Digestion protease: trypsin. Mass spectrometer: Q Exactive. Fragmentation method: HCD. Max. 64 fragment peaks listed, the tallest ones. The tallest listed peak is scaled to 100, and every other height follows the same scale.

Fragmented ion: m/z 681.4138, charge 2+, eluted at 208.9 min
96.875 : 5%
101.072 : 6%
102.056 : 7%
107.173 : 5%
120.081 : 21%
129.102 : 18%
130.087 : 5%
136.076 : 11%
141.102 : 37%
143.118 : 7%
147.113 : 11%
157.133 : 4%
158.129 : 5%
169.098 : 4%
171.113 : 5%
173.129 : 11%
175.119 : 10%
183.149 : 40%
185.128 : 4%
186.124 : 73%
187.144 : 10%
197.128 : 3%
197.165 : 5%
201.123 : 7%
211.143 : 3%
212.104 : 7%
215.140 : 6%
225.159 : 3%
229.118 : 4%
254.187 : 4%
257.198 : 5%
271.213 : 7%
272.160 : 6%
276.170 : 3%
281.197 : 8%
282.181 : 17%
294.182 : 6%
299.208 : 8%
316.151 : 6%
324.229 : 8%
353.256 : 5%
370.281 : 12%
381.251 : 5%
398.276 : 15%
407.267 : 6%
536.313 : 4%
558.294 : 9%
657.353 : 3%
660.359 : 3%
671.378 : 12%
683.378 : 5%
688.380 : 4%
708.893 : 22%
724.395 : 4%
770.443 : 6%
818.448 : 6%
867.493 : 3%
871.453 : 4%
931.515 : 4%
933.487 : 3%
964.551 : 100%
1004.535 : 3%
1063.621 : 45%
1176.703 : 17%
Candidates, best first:
  [+57.0215]-KLVPALFELFK (65%)
  K[+57.0215]LVPALFELFK (25%)
Localization is not certain.
Observed mass: 1360.813 Da
Fragment annotation (top candidate):
imm(E) 102.06
imm(F) 120.08
y1-18 129.10
y1-17 130.09
int PA-28 141.10
y1 147.11
int AL-28 157.13
a1 158.13
int PA 169.10
int AL 185.13
b1 186.12
int VP 197.13
a2 271.21
y2-18 276.17
b2-18 281.20
b2-17 282.18
y2 294.18
b2 299.21
a3 370.28
b3-17 381.25
b3 398.28
y3 407.27
y4 536.31
int PALFE 558.29
int PALFEL 671.38
y5 683.38
y7 867.49
y8 964.55
y9 1063.62
y10 1176.70